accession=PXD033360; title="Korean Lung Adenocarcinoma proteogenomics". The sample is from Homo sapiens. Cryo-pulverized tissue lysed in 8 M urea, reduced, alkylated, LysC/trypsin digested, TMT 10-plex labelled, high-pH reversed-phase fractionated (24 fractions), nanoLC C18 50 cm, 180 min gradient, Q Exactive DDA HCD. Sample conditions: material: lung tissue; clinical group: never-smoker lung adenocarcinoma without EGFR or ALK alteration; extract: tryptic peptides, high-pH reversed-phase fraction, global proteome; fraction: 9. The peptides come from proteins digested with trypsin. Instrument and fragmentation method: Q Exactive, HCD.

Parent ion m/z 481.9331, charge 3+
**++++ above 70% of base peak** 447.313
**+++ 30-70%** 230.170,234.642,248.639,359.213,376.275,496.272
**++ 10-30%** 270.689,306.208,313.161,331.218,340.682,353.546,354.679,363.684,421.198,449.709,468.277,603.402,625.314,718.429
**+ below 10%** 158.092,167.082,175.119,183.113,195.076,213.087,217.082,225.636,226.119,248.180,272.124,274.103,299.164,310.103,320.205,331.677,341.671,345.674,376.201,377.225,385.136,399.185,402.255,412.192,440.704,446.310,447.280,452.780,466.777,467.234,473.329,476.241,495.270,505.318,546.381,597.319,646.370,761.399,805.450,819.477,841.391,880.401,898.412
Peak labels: {"y1": 376.28, "y2": 447.31, "y3": 546.38, "y4": 603.40, "y5": 718.43, "y6": 819.48, "b1": 359.21, "b2": 496.27, "b2^2": 248.64, "b3": 625.31, "b3^2": 313.16, "b4^2": 363.68, "b5": 841.39, "b5^2": 421.20, "b6": 898.41, "b6^2": 449.71, "b4-H2O^2": 354.68, "b5-H2O^2": 412.19, "b6-H2O": 880.40, "b6-H2O^2": 440.70, "a1": 331.22, "a2": 468.28, "a3": 597.32, "internal-TN[Deamidated]": 217.08, "internal-N[Deamidated]GV": 272.12, "internal-TN[Deamidated]G": 274.10, "intact tag": 230.17}
ID: [TMT6plex]-EHETN[Deamidated]GVAK[TMT6plex] [0.99]
PTMs: a TMT 6/10/11-plex tag on the N-terminus, deamidation on N5 and a TMT 6/10/11-plex tag on K9; Chemical formula: C56[13C]8H104N14[15N]2O21; Monoisotopic mass: 1442.7771 Da; Precursor error: +0.3 ppm; Intensity explained: 73%; Cleavages seen: 8 of 8; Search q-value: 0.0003; Observed mass: 1442.777 Da; Order taken from the database: none